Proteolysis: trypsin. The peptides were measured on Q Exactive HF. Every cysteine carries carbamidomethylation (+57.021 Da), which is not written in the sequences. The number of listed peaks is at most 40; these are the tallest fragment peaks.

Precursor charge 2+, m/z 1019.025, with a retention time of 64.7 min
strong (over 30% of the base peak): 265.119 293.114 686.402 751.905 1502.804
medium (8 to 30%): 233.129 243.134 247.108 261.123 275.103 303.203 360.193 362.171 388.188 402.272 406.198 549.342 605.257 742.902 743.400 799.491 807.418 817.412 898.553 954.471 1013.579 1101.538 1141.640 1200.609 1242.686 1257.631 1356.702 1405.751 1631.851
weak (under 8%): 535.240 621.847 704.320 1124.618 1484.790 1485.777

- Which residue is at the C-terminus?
  Lysine, symbol K.

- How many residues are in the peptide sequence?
  Length: 17 residues.

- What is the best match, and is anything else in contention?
  EYLEPYTQDVLHFVGVK - 99%

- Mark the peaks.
  int. PY-CO = 233.129, int. LE = 243.134, int. PY = 261.123, a(2) = 265.119, b(2)-H2O = 275.103, b(2) = 293.114, y(3) = 303.203, int. PYT = 362.171, b(3)-H2O = 388.188, y(4) = 402.272, b(3) = 406.198, b(4) = 535.240, y(5) = 549.342, int. PYTQD = 605.257, y(11)++ = 621.847, y(6) = 686.402, y(13)-H2O++ = 742.902, y(13)-NH3++ = 743.400, y(13)++ = 751.905, y(7) = 799.491, y(14)-H2O++ = 807.418, y(8) = 898.553, y(9) = 1013.579, y(10)-NH3 = 1124.618, y(10) = 1141.640, y(11) = 1242.686, y(12) = 1405.751, y(13)-H2O = 1484.790, y(13)-NH3 = 1485.777, y(13) = 1502.804, y(14) = 1631.851

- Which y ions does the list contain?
  y3, y4, y5, y6, y7, y8, y9, y10, y11, y12, y13 and y14.

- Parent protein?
  Arylphorin-like (LOC113516215, A0ABM3N0F0), residues 444 to 460.

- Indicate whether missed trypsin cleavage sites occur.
  Zero.